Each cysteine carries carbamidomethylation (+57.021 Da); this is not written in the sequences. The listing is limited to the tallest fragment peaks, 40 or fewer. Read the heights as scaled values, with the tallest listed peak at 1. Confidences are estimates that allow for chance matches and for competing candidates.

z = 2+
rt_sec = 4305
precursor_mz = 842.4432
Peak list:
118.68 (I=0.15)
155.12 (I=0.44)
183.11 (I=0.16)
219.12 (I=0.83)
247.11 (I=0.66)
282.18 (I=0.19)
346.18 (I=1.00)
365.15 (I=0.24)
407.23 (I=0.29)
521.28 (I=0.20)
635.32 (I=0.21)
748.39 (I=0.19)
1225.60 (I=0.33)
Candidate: M[Oxidation]VVISNYLINNPYK
Match confidence: 0.99
Other candidates: n/a
PTMs: oxidation on M1
Theoretical neutral mass: 1682.8702 Da
Precursor error: +1.0 ppm
Matched intensity: 79%
Backbone bonds with an ion: 7 of 13
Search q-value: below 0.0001
Protein: Probable purine biosynthesis transcriptional regulator PurR (purR, P65832)
Location: 9-22
Observed mass: 1682.872 Da
Ions assigned: {"183.11": "b2-CH4SO", "219.12": "a2", "247.11": "b2", "346.18": "b3", "407.23": "y3", "521.28": "y4", "635.32": "y5", "748.39": "y6", "1225.60": "y10"}

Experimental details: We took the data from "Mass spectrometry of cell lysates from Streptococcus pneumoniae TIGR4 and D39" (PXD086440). The study's record names Streptococcus pneumoniae TIGR4 and Streptococcus pneumoniae D39. Proteins were digested with trypsin. MS used: Q Exactive HF.